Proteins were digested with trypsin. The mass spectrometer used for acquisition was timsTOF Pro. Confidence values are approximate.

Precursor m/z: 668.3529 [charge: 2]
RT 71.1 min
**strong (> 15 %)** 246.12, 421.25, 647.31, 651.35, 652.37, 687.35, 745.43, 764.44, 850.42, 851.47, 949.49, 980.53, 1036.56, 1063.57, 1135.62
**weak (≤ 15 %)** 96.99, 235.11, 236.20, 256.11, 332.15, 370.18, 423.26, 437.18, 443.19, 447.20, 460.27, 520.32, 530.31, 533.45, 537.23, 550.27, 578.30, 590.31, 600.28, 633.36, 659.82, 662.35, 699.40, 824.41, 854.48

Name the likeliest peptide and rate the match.
- AEVGQSIMVVFR: 99%

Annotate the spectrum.
851.47: y7
1036.56: y9
764.44: y6
651.35: y5
421.25: y3
1135.62: y10
520.32: y4